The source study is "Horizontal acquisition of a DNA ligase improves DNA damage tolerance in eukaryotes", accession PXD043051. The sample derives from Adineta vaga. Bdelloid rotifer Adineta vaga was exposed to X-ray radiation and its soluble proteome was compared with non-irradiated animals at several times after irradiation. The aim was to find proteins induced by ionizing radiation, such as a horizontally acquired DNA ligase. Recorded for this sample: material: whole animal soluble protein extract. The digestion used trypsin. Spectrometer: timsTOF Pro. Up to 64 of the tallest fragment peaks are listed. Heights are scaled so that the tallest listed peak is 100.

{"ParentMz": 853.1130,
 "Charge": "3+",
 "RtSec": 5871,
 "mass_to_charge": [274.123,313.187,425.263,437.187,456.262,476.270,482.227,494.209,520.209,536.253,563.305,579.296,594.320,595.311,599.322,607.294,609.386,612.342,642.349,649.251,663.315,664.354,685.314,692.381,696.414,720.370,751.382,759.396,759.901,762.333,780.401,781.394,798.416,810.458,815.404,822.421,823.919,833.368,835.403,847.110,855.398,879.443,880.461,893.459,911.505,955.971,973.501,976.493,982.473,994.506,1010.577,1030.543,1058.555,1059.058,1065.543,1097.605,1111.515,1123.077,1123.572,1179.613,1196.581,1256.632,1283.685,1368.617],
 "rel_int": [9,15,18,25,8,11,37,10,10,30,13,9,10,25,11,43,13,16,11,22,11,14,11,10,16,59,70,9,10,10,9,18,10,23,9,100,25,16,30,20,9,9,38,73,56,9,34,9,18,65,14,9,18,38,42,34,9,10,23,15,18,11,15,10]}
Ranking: unidentified
Measured neutral mass: 2556.317 Da